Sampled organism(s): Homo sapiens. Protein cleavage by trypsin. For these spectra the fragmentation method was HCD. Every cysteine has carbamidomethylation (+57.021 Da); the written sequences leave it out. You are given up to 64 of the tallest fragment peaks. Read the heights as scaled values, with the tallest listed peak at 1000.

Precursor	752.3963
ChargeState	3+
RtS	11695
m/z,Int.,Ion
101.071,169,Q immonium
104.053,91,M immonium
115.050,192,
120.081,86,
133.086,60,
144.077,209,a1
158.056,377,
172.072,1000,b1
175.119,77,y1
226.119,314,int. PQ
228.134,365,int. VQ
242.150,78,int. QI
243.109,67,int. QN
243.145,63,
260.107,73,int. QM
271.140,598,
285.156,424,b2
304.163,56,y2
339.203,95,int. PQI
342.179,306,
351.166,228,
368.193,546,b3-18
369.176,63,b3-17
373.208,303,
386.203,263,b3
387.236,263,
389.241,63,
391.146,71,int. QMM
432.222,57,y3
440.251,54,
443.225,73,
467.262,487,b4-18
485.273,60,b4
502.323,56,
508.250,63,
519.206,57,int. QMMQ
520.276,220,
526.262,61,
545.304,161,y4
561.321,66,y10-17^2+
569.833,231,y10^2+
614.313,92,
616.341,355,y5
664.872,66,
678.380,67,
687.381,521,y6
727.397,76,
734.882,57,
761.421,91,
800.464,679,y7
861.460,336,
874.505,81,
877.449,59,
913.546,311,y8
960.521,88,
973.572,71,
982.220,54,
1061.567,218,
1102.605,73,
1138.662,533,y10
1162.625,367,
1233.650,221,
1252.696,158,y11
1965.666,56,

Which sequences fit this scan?
* [Carbamyl]-QLTVQMMQNPQILAALQER: very strong

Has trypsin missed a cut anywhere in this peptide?
None.

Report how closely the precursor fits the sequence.
By calculation the m/z is 752.3927, which means an error of +4.8 ppm.

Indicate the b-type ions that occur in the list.
b1, b2, b3 and b4.

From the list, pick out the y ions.
y1, y2, y3, y4, y5, y6, y7, y8, y10 and y11.